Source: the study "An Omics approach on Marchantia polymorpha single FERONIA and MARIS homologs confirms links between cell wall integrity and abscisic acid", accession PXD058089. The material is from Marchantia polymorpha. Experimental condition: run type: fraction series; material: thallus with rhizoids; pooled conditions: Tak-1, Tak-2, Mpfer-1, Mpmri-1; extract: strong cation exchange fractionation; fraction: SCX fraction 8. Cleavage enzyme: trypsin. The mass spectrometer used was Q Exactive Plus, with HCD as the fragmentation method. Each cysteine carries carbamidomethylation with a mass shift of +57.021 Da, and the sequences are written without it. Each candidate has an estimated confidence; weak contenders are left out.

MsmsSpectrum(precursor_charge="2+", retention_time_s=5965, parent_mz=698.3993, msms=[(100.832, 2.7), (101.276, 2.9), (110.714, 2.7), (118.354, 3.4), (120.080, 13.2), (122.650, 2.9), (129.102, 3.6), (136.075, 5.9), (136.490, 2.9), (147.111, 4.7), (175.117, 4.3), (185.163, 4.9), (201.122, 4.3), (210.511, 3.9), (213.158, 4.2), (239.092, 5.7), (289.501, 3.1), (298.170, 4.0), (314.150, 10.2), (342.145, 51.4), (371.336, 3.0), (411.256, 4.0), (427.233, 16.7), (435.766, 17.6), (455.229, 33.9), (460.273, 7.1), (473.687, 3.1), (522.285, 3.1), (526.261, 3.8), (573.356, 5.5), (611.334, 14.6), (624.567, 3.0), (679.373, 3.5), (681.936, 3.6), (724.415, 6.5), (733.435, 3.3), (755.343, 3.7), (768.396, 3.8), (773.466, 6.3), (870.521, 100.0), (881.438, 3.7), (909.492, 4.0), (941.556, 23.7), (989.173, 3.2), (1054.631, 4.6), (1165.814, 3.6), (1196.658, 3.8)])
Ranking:
1. [Gln->pyro-Glu]-QMVLAPSLLEALK	almost certain
Modified residues: cyclisation to pyroglutamate on the N-terminus
Mass error: -0.2 ppm
Share of listed intensity explained: 74%
Bond coverage: 7 of 12
Protein's organism: Marchantia polymorpha
Precursor neutral mass: 1394.784 Da
Residues whose order the peaks leave open: Q1-V3, S7-L8, E10-L12
Interpreted peaks: [(147.111, "y1 +K"), (460.273, "y4 +EAL"), (573.356, "y5 +L"), (773.466, "y7 +SL"), (870.521, "y8 +P"), (435.766, "y8(2+)"), (941.556, "y9 +A"), (1054.631, "y10 +L"), (342.145, "b3 +[Gln->pyro-Glu]-QMV"), (455.229, "b4 +L"), (526.261, "b5 +A"), (129.102, "y1-H2O"), (314.150, "a3"), (427.233, "a4"), (185.163, "VL-CO internal"), (201.122, "SL internal"), (213.158, "VL internal"), (411.256, "PSLL internal"), (611.334, "PSLLEA internal")]